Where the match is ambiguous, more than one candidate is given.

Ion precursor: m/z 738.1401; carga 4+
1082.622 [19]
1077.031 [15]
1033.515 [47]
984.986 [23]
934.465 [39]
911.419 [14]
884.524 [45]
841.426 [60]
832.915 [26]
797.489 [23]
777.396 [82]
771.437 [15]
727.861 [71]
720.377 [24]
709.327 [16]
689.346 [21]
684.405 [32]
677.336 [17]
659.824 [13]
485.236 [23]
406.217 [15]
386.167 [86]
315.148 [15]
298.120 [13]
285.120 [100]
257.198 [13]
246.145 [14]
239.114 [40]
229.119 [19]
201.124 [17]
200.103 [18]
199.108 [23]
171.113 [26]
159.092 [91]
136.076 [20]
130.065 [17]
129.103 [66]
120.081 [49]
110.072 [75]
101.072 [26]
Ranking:
1) KKLDAQLSPTWQVTVGRNFASHVTHE: 0.99
Elemental formula: C131H205N39O39
Share of listed intensity explained: 89%
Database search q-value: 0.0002
Observed mass: 2948.531 Da
Fragment matches: y2 +HE (285.120), y3 +T (386.167), y4 +V (485.236), y6 +SH (709.327), y12(2+) (677.336), y13(2+) +T (727.861), y14(2+) +V (777.396), y15(2+) +Q (841.426), y16(2+) +W (934.465), y17(2+) +T (984.986), y18(2+) +P (1033.515), y18(3+) (689.346), y19(2+) +S (1077.031), b2 +KK (257.198), b2(2+) (129.103), b6 (684.405), b7 +L (797.489), b8 +S (884.524), b10 +PT (1082.622), y15-NH3(2+) (832.915), int. PT-CO (171.113), int. PT (199.108), int. AQ (200.103), int. LS (201.124), int. LD (229.119), int. TH (239.114), int. WQ (315.148), immonium Q (101.072), immonium H (110.072), immonium F (120.081), immonium W (159.092)

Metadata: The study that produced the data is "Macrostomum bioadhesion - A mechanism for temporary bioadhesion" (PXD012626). The sample derives from Macrostomum lignano. Experimental condition: strain: DV1; material: tail tissue; extract: deglycosylated. Cleaved with Lys-N. Recorded with HCD fragmentation (instrument: Q Exactive).